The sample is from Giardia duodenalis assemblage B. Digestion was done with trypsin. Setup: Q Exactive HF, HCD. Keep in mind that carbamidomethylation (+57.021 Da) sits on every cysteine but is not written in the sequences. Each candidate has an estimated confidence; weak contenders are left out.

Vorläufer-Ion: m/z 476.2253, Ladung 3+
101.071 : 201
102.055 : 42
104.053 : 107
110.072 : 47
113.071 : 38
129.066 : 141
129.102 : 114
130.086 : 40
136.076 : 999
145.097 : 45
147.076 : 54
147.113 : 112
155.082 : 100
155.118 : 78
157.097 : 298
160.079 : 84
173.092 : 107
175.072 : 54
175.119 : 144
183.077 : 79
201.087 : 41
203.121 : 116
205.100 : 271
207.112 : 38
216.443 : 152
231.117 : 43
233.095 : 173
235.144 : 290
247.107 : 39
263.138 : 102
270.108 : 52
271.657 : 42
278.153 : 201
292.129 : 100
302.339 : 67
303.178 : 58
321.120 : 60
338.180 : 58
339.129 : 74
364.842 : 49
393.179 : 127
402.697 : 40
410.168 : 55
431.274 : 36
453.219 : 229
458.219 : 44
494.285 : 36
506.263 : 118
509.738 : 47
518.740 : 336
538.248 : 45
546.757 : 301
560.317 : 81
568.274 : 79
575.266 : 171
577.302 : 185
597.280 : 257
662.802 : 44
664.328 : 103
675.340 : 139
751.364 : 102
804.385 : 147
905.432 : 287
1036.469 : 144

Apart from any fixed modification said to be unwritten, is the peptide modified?
Negative.

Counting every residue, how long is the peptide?
Residues: 12.

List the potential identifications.
GAYVMTEDEKQR [near certain]

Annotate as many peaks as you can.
{"101.071": "a2", "102.055": "immonium E", "104.053": "immonium M", "129.066": "b2", "136.076": "immonium Y", "175.119": "y1", "203.121": "internal VM-CO", "205.100": "internal MT-CO", "231.117": "internal VM", "233.095": "internal MT", "235.144": "internal YV-CO", "263.138": "internal YV", "271.657": "y4-H2O++", "292.129": "b3", "303.178": "y2", "402.697": "y6++", "431.274": "y3", "453.219": "y7++", "509.738": "y8-H2O++", "518.740": "y8++", "560.317": "y4", "568.274": "y9++", "675.340": "y5", "804.385": "y6", "905.432": "y7", "1036.469": "y8"}

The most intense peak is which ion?
The identity of the m/z 136.076 peak is immonium Y: the immonium ion of tyrosine.

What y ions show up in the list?
y1, y2, y3, y4, y5, y6, y7, y8 and y9.

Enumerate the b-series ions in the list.
b2 and b3.

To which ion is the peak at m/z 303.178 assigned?
The peak at m/z 303.178 belongs to y2, i.e. the last 2 residues (QR), charge 1+.